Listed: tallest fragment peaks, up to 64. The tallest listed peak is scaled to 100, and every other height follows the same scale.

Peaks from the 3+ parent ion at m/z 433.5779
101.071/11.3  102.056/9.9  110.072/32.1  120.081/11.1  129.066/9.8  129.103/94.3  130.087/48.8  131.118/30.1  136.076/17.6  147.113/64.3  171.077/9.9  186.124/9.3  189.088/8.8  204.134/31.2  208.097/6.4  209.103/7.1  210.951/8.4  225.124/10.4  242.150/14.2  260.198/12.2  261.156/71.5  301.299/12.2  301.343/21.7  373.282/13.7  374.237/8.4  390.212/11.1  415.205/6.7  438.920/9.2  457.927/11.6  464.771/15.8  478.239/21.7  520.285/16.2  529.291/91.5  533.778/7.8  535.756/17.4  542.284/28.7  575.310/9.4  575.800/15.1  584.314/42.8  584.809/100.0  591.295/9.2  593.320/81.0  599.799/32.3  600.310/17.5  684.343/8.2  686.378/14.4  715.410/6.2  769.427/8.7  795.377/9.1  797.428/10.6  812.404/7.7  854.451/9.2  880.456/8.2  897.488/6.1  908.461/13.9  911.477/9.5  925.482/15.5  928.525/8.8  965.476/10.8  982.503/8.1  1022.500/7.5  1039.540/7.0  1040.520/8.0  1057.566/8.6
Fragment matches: y_1 +K (147.113), y_2 +G (204.134), y_3 +G (261.156), y_4 +I (374.237), y_7 +RNA (715.410), y_9 +NV (928.525), y_9^2+ (464.771), y_10 +E (1057.566), y_10^2+ (529.291), y_11^2+ +Q (593.320), b_2 +IQ (242.150), b_5 +ENV (584.314), b_7 +RN (854.451), b_8 +A (925.482), y_1-H2O (129.103), y_1-NH3 (130.087), y_2-H2O (186.124), y_6-NH3 (542.284), y_10-H2O^2+ (520.285), y_11-NH3^2+ (584.809), b_2-NH3 (225.124), b_8-NH3 (908.461), a_8 (897.488), immonium Q (101.071), immonium E (102.056)
Top hit: IQENVRNAIGGK (prob. 0.99)
Modified residues: none; Molecular formula: C54H95N19O18; Precursor mass error: +1.2 ppm; Protein's organism: Mus musculus; Observed mass: 1297.712 Da; Order not fixed by the main ion series: N4-V5, R6-N7

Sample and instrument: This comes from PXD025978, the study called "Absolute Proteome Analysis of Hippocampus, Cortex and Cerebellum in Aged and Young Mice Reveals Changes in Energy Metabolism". The sample was prepared from Mus musculus. Conditions of this sample: strain: C57BL/10J; extract: SDS lysate, MED FASP LysC and trypsin digest. Digest: trypsin. Mass spectrometer Q Exactive HF, fragmentation HCD.